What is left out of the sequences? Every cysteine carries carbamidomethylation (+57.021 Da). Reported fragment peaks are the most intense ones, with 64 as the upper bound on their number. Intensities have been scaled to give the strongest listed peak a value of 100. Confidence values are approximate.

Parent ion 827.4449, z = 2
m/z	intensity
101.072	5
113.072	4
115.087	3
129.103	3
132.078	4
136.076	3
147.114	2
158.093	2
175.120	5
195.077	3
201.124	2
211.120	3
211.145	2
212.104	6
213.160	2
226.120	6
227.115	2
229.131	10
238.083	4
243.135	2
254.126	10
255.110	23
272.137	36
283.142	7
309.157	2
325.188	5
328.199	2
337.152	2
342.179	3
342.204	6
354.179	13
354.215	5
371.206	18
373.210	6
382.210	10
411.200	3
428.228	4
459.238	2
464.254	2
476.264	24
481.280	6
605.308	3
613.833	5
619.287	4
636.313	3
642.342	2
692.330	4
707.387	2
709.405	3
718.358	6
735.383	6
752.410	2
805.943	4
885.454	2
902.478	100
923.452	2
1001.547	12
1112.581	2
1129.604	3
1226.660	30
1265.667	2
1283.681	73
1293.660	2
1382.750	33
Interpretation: NR(cit)VGPQVPLSEPGFR
Est. probability: 99%
Mods: citrullination on R2; Chemical formula: C73H116N22O22; Mass error: +7.1 ppm; Backbone bonds with an ion: 9 of 14; Protein: Epidermal growth factor receptor kinase substrate 8-like protein 2 (EPS8L2, Q9H6S3); Residues: 222-236; Taxon: Homo sapiens; Neutral mass: 1652.875 Da; Residues whose order the peaks leave open: N1-R2, P8-S10, P12-F14
Interpreted peaks:
101.072 → immonium Q
158.093 → y1-NH3
175.120 → y1
201.124 → internal LS
211.145 → internal PL
226.120 → internal PQ
254.126 → b2-H2O
255.110 → b2-NH3
272.137 → b2
283.142 → internal GPQ
325.188 → internal PQV
354.179 → b3-NH3
371.206 → b3
382.210 → internal VGPQ
411.200 → b4-NH3
428.228 → b4
459.238 → y4-NH3
476.264 → y4
605.308 → y5
613.833 → y11++
636.313 → b6-NH3
642.342 → y12++
735.383 → b7-NH3
752.410 → b7
885.454 → y8-NH3
902.478 → y8
1001.547 → y9
1112.581 → y10-NH3
1129.604 → y10
1226.660 → y11
1265.667 → y12-H2O
1283.681 → y12
1382.750 → y13

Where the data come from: The sample was taken from Homo sapiens. Proteolysis was carried out with trypsin. Frag. method: HCD.